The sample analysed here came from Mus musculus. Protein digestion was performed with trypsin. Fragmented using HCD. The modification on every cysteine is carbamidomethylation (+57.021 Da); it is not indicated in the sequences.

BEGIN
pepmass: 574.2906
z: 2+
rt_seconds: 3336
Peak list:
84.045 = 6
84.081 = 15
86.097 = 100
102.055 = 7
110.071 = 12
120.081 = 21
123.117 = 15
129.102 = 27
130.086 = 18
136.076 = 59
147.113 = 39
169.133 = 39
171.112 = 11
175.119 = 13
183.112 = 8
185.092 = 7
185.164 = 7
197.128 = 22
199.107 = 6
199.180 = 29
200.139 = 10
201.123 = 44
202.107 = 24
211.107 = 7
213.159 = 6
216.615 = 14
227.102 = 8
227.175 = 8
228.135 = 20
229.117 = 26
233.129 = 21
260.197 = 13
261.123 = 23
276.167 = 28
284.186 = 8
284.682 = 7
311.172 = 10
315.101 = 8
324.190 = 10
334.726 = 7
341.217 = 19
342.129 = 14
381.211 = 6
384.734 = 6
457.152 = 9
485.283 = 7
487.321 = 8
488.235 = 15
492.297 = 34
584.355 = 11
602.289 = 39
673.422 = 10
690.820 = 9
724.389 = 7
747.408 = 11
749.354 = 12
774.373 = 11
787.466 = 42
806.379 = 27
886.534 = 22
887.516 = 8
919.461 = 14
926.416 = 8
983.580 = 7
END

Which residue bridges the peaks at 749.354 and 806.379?
Observed difference: 57.025. Matching residue: glycine (G). Residue mass: 57.021.

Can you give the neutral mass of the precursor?
That works out to 1146.567 Da: (m/z − 1.00728) × 2.

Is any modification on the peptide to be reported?
The answer is no.

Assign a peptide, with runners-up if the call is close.
EVLGFGGPDTR - 99%

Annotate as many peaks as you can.
imm L/I 86.097
a2+ 201.123
y6+ 602.289
y2+ 276.167
y8+ 806.379
b2+ 229.117
imm F 120.081
y9+ 919.461
y1+ 175.119
y7+ 749.354
b3-H2O+ 324.190
b2-H2O+ 211.107
a1+ 102.055
b4-H2O+ 381.211
imm E-H2O 84.045

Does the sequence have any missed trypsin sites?
There are none.

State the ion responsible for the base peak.
Ion: imm L/I. m/z: 86.097. Corresponds to the immonium ion of leucine or isoleucine.